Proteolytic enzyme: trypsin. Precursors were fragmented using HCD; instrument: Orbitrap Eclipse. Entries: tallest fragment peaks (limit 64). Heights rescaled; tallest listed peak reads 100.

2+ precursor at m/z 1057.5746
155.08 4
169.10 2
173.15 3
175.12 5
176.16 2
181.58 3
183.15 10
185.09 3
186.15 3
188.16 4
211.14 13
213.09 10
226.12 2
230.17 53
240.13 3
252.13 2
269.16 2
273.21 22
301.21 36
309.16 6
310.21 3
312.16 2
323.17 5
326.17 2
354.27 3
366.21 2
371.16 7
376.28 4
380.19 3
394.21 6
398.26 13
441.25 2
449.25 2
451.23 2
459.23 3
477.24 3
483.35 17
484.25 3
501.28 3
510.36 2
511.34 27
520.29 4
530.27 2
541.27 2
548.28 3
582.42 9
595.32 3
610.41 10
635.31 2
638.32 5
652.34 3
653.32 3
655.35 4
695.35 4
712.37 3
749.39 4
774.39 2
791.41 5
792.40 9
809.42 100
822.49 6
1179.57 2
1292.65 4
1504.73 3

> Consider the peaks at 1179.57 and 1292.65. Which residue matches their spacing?
Peak-to-peak difference 113.08; matches leucine or isoleucine (L/I), residue mass 113.08.

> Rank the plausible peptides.
- (+229.16)-APLVPDIPSADPGPGPAASR [very high]

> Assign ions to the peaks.
m/z 155.08: internal PG
m/z 169.10: internal PA
m/z 175.12: y1
m/z 183.15: internal PL-CO
m/z 185.09: internal PS
m/z 211.14: internal PL
m/z 213.09: internal PD
m/z 226.12: internal GPA
m/z 230.17: cleaved tag
m/z 240.13: internal PAA
m/z 252.13: internal PGP
m/z 273.21: a1
m/z 301.21: b1
m/z 309.16: internal PGPG
m/z 310.21: internal PLV
m/z 312.16: internal VPD
m/z 323.17: internal PGPA
m/z 326.17: internal PDI
m/z 371.16: internal PSAD
m/z 394.21: internal PGPAA
m/z 398.26: b2
m/z 477.24: internal PGPGPA
m/z 483.35: a3
m/z 484.25: y5-NH3
m/z 501.28: y5
m/z 511.34: b3
m/z 541.27: y6-NH3
m/z 582.42: a4
m/z 610.41: b4
m/z 638.32: y7-NH3
m/z 655.35: y7
m/z 695.35: y8-NH3
m/z 712.37: y8
m/z 791.41: y9-H2O
m/z 792.40: y9-NH3
m/z 809.42: y9
m/z 822.49: b6
m/z 1179.57: y13
m/z 1292.65: y14
m/z 1504.73: y16

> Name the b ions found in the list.
b1, b2, b3, b4 and b6.